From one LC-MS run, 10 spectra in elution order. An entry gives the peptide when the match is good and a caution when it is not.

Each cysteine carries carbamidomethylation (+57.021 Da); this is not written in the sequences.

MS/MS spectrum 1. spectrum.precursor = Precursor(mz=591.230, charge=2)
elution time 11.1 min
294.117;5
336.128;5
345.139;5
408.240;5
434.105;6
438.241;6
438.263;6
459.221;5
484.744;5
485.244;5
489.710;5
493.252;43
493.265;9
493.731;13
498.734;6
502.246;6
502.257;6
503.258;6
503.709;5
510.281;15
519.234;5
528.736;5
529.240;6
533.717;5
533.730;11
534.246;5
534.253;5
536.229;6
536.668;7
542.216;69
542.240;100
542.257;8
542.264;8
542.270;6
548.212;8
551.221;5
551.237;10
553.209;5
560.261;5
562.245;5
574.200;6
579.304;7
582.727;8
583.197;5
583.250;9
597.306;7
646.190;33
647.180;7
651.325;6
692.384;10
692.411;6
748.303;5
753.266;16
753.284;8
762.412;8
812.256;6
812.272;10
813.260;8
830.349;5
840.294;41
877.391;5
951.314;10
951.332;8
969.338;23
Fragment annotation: 294.117 -> b3-H3PO4 | 336.128 -> b6-H3PO4 2+ | 493.252 -> y4-NH3 | 498.734 -> y8-H2O 2+ | 510.281 -> y4 | 542.240 -> precursor-H3PO4 2+ | 574.200 -> b5-H3PO4 | 579.304 -> y5-H3PO4 | 692.384 -> y6-H3PO4 | 877.391 -> y7
Best match: S[+79.9663]HSLS[+79.9663]PTHR
Estimated confidence: leaning, 80%
Runners-up: S[+79.9663]HS[+79.9663]LSPTHR, doubtful, 15%

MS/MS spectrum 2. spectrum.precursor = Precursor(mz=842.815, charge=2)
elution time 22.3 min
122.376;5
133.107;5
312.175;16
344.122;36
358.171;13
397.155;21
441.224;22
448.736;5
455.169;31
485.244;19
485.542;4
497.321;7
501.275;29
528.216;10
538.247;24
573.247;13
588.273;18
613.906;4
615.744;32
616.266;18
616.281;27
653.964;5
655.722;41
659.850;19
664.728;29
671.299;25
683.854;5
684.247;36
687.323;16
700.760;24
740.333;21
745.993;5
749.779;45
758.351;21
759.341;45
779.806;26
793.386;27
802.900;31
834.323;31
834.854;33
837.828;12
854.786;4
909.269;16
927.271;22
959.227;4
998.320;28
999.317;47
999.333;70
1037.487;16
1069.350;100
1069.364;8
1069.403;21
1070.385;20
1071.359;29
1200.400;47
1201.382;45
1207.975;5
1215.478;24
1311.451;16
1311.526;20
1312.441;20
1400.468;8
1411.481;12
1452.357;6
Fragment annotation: 312.175 -> y2 | 441.224 -> y3 | 485.244 -> b5 | 616.281 -> b6 | 655.722 -> y9-H2O 2+ | 664.728 -> y9 2+ | 684.247 -> y4 | 687.323 -> b7 | 740.333 -> b8-H2O | 749.779 -> y11 2+ | 758.351 -> b8 | 909.269 -> y5-H2O | 927.271 -> y5 | 998.320 -> y6 | 1069.350 -> y7 | 1200.400 -> y8 | 1311.451 -> y9-NH3
Best match: GEVAQMAAY[+79.9663]Y[+79.9663]EHR
Estimated confidence: confident, 99%
Order not fixed by the main ion series: G1-E2, V3-A4, H12-R13

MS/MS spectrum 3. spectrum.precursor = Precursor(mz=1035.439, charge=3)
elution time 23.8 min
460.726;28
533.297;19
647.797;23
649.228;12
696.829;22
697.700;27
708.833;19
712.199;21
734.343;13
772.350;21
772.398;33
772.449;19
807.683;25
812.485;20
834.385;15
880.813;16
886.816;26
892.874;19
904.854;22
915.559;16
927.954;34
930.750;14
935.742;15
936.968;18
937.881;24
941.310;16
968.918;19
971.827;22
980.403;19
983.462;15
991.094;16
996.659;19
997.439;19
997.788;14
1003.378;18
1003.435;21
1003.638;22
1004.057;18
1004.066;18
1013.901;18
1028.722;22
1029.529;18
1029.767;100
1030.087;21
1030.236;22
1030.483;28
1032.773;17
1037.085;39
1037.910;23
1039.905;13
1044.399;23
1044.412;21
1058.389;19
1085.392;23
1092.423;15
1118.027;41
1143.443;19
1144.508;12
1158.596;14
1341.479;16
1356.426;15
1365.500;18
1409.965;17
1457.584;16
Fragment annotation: 533.297 -> y5 | 772.398 -> y7-H2O | 886.816 -> b15 2+ | 1029.767 -> precursor-NH3 3+ | 1092.423 -> b19-NH3 2+ | 1118.027 -> y20 2+
Best match: EQDNSES[+79.9663]PNGRTS[+79.9663]PLVSQNNEQGSTLR
Estimated confidence: doubtful, 15%
Runners-up: EQDNSES[+79.9663]PNGRTSPLVS[+79.9663]QNNEQGSTLR, doubtful, 10%; EQDNS[+79.9663]ESPNGRTS[+79.9663]PLVSQNNEQGSTLR, doubtful, 10%; EQDNS[+79.9663]ESPNGRTSPLVS[+79.9663]QNNEQGSTLR, doubtful, 10%

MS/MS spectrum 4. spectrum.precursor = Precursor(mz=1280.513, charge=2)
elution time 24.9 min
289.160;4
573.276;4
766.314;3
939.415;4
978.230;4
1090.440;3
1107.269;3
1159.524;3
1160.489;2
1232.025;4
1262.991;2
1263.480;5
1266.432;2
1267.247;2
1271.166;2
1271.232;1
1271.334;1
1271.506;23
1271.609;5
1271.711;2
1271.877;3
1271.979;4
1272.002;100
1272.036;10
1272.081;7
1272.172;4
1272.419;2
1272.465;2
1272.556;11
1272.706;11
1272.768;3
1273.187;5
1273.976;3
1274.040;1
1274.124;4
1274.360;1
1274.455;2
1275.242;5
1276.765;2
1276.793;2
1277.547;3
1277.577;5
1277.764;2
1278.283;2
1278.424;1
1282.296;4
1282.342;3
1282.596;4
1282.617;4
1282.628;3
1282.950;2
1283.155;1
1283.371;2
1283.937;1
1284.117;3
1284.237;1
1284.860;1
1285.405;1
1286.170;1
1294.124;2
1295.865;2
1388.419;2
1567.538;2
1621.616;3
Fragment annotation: 289.160 -> y2 | 939.415 -> b9 | 1090.440 -> y21 2+ | 1271.506 -> precursor-H2O 2+ | 1272.002 -> precursor-NH3 2+ | 1621.616 -> y15
Best match: QDHPSSMGVY[+79.9663]GQESGGFSGPGENR
Estimated confidence: doubtful, 35%
Runners-up: QDHPSSMGVYGQESGGFS[+79.9663]GPGENR, doubtful, 15%; QDHPSSMGVYGQES[+79.9663]GGFSGPGENR, doubtful, 10%

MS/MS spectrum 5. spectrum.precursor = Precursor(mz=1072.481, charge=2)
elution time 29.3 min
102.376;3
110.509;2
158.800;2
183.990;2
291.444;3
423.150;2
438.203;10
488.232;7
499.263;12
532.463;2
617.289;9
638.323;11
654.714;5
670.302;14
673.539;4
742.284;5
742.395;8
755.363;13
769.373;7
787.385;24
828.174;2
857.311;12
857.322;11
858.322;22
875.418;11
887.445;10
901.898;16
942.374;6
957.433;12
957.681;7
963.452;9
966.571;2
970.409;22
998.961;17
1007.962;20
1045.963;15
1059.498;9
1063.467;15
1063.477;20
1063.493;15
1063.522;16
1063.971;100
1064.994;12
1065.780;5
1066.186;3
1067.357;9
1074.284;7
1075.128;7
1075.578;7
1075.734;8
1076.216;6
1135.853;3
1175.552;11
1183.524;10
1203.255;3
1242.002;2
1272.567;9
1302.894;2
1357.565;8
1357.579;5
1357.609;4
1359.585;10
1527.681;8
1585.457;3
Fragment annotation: 488.232 -> b5 | 499.263 -> y5 | 617.289 -> b6 | 670.302 -> b7-H2O | 742.284 -> y6 | 769.373 -> b8-H2O | 787.385 -> b8 | 857.322 -> y7 | 957.433 -> y18 2+ | 970.409 -> y8 | 998.961 -> y19-H2O 2+ | 1007.962 -> y19 2+ | 1063.477 -> precursor-H2O 2+ | 1063.971 -> precursor-NH3 2+ | 1183.524 -> y10 | 1357.579 -> y12 | 1527.681 -> y14
Best match: ETLGSEAVSSNVIDY[+79.9663]GHASK
Estimated confidence: confident, 99%
Order not fixed by the main ion series: L3-S5, A7-V8, N11-V12, G16-K20

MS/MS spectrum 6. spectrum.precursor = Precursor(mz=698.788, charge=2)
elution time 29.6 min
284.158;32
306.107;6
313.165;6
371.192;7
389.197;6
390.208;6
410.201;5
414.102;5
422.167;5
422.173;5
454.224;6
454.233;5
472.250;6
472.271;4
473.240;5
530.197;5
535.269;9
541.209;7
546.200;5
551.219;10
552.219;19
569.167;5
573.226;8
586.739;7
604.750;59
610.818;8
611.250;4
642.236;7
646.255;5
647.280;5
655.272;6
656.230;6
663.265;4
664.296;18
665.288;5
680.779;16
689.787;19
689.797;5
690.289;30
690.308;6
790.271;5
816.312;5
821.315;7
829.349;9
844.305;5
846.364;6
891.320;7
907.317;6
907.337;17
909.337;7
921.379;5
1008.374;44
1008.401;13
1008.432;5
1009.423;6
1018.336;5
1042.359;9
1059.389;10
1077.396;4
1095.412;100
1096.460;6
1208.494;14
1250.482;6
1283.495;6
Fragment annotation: 284.158 -> b3-H2O | 371.192 -> b4-H2O | 389.197 -> b4 | 422.173 -> y3 | 551.219 -> y4 | 604.750 -> y9 2+ | 646.255 -> y10-H2O 2+ | 647.280 -> y5-NH3 | 655.272 -> y10 2+ | 664.296 -> y5 | 689.787 -> precursor-H2O 2+ | 690.289 -> precursor-NH3 2+ | 846.364 -> b7 | 907.317 -> y6 | 1008.374 -> y7 | 1077.396 -> y8-H2O | 1095.412 -> y8 | 1208.494 -> y9 | 1250.482 -> b10
Best match: STLSTY[+79.9663]LEDCK
Estimated confidence: confident, 99%
Order not fixed by the main ion series: D9-C10

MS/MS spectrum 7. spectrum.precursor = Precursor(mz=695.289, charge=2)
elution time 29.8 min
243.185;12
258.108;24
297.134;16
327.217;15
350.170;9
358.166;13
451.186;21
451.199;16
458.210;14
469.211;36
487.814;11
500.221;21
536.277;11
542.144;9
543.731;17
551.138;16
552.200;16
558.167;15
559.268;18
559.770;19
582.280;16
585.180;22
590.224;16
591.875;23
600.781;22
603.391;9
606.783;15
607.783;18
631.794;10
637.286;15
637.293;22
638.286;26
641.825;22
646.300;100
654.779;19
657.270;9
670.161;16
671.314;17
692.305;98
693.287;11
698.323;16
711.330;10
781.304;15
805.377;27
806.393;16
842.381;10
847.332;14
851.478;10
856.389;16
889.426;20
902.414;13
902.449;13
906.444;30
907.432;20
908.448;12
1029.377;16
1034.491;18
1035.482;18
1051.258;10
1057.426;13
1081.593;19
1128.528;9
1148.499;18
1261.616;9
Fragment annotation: 258.108 -> b3-H3PO4 | 559.268 -> y9-H2O 2+ | 559.770 -> y9-NH3 2+ | 585.180 -> b5 | 646.300 -> precursor-H3PO4 2+ | 692.305 -> y5 | 805.377 -> y6 | 906.444 -> y7 | 1029.377 -> b9 | 1034.491 -> y8
Best match: S[+79.9663]STQTLEDSWR
Estimated confidence: tentative, 45%
Runners-up: SST[+79.9663]QTLEDSWR, doubtful, 25%; SS[+79.9663]TQTLEDSWR, doubtful, 25%

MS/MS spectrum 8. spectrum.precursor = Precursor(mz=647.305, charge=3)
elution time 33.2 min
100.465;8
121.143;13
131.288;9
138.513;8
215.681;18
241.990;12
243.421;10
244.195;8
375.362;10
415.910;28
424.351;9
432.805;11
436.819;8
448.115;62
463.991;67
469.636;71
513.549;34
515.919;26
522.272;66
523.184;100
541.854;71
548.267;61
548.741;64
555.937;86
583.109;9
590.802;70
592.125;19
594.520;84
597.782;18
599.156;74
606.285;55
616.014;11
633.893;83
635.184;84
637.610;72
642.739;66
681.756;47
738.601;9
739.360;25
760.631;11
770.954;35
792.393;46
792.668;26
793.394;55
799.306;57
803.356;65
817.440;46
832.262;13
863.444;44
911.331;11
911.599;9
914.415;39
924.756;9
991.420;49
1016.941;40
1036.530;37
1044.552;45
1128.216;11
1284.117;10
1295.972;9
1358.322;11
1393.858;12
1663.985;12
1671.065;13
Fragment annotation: 522.272 -> y10 2+ | 548.267 -> y5 | 590.802 -> y11 2+ | 792.393 -> y15 2+ | 803.356 -> b14-NH3 2+ | 817.440 -> y8
Best match: LY[+79.9663]GAQFHPEVGLTENGK
Estimated confidence: fairly confident, 90%
Order not fixed by the main ion series: L1-Y2, G3-F6, P8-E9, V10-L12, T13-K17

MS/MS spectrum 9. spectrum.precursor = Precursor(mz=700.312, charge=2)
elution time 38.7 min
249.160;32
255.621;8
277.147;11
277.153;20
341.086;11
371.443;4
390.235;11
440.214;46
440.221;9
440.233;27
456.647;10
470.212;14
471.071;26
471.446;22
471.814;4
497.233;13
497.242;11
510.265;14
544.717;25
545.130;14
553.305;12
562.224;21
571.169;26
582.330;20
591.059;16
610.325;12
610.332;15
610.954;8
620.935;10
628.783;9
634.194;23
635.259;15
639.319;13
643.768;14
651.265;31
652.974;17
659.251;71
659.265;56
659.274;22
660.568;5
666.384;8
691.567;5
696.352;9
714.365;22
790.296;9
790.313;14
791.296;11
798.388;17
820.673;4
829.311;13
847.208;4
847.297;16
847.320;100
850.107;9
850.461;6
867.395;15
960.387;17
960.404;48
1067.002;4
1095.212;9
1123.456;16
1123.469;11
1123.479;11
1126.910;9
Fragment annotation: 249.160 -> a2 | 277.153 -> b2 | 440.221 -> b3 | 497.242 -> int(YYLG) | 553.305 -> b4 | 582.330 -> a5 | 610.325 -> b5 | 635.259 -> y10-NH3 2+ | 643.768 -> y10 2+ | 659.251 -> y5 | 790.296 -> y6 | 829.311 -> y7-H2O | 847.320 -> y7 | 960.404 -> y8 | 1123.469 -> y9
Best match: LYYLGMPY[+79.9663]GSR
Estimated confidence: confident, 99%
Order not fixed by the main ion series: P7-R11

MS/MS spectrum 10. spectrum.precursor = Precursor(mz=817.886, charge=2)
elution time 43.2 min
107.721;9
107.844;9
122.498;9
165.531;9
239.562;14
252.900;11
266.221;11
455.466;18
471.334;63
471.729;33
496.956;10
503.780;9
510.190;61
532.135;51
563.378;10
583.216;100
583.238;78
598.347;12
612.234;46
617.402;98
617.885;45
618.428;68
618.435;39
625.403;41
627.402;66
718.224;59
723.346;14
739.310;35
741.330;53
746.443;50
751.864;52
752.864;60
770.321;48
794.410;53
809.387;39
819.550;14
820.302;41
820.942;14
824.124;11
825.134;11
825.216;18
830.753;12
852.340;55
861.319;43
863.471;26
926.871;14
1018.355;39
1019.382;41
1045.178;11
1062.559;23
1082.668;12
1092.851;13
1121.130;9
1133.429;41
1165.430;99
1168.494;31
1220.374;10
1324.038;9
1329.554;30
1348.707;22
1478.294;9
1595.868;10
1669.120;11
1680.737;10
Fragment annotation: 583.216 -> b8 2+ | 617.402 -> y5 | 746.443 -> y6 | 809.387 -> precursor-NH3 2+ | 1018.355 -> b7 | 1165.430 -> b8
Best match: RTY[+79.9663]EQMEFPLLK
Estimated confidence: fairly confident, 85%
Order not fixed by the main ion series: R1-M6, P9-K12

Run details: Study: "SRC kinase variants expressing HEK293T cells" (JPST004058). This one is from Homo sapiens. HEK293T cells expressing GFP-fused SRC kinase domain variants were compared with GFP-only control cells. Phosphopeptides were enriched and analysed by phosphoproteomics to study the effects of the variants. Recorded for this sample: strain: HEK293T; material: cell lysate; extract: TiO2 phosphopeptide enrichment. The protein sample was treated with trypsin for digestion.